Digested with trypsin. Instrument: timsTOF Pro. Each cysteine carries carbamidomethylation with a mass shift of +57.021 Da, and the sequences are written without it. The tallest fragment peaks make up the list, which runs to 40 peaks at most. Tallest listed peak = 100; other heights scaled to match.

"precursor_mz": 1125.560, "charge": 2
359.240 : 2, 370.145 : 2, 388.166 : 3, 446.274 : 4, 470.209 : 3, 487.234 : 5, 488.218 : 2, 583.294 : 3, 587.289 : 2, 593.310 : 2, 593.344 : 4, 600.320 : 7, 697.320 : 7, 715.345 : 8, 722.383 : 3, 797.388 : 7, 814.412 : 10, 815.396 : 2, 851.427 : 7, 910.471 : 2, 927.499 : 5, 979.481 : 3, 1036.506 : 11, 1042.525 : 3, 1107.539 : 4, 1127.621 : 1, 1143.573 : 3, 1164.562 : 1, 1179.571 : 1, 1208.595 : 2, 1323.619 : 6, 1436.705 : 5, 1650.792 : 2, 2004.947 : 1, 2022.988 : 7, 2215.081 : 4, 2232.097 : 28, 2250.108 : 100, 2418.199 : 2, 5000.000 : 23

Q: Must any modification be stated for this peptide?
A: Negative.

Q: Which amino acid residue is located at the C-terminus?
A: Arginine (R).

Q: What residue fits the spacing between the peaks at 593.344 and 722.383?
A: Between the peaks lies a gap of 129.039, matching glutamate (E), for which the residue mass is 129.043.

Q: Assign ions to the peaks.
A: 359.24 [y3+]; 446.27 [y4+]; 593.34 [y5+]; 722.38 [y6+]; 851.43 [y7+]; 979.48 [y8+]; 1036.51 [y9+]; 1107.54 [y10+]; 1208.60 [y11+]; 1323.62 [y12+]; 1436.71 [y13+]; 1650.79 [y15+]; 2022.99 [y18+]; 388.17 [b3+]; 487.23 [b4+]; 600.32 [b5+]; 715.35 [b6+]; 814.41 [b7+]; 927.50 [b8+]; 1042.53 [b9+]; 1143.57 [b10+]; 470.21 [b4-NH3+]; 583.29 [b5-NH3+]; 797.39 [b7-NH3+]; 910.47 [b8-NH3+]; 2250.11 [precursor+]; 488.22 [int(CVLD)]

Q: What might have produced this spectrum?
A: QVCVLDVLDTAGQEEFSALR
ID confidence: almost certain, 99%